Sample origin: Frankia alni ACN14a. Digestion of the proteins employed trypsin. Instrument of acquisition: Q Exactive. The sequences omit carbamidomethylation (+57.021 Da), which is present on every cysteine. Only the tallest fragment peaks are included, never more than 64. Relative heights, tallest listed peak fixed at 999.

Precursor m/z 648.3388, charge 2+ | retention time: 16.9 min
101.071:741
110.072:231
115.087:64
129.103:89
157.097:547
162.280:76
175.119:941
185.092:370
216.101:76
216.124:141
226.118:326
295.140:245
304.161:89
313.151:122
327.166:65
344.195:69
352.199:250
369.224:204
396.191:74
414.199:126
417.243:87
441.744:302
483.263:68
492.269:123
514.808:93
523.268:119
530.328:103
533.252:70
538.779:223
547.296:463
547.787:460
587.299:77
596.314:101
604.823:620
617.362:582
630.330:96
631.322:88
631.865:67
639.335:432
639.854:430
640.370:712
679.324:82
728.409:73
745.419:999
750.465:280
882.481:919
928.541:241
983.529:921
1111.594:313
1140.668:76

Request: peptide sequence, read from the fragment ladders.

Charge 2+ and m/z 648.3388 put the neutral mass of the precursor at 1294.663 Da.

y-ion ladder, read starting at the C-terminus, from H2O plus a proton (19.018):
y1 175.119: +156.101 = R
y2 304.161: +129.042 = E
y3 417.243: +113.082 = L/I
y4 530.328: +113.085 = L/I
y5 617.362: +87.034 = S
y6 745.419: +128.057 = Q
y7 882.481: +137.062 = H
y8 983.529: +101.048 = T
y9 1111.594: +128.065 = Q
Subtract the last y ion from the whole peptide (MH+): 184.08 = tentatively P + S, order unknown

From a start of one proton (1.007), the b ions read from the N-terminal end:
b2 185.092: +184.085 = tentatively P + S, order unknown
b3 313.151: +128.059 = Q
b4 414.199: +101.048 = T

Reading, N- to C-terminus: [184.085 Da]QTHQSLLER (unresolved stretches are given as masses). L is written for L/I.

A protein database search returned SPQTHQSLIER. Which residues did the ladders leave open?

184.085 = SP (calculated 184.085)
Peptide mass: 1294.663 Da (calculated).

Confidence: very strong
Interpreted peaks:
| m/z | ion |
|---|---|
| 175.119 | y1 |
| 304.161 | y2 |
| 417.243 | y3 |
| 530.328 | y4 |
| 617.362 | y5 |
| 745.419 | y6 |
| 882.481 | y7 |
| 441.744 | y7++ |
| 983.529 | y8 |
| 492.269 | y8++ |
| 1111.594 | y9 |
| 604.823 | y10++ |
| 185.092 | b2 |
| 313.151 | b3 |
| 414.199 | b4 |
| 483.263 | y8-H2O++ |
| 547.296 | y9-H2O++ |
| 547.787 | y9-NH3++ |
| 596.314 | y10-NH3++ |
| 295.140 | b3-H2O |
| 396.191 | b4-H2O |
| 533.252 | b5-H2O |
| 157.097 | a2 |
| 639.335 | precursor-H2O++ |
| 226.118 | int. PQ |
| 327.166 | int. PQT |
| 101.071 | imm. Q |
| 110.072 | imm. H |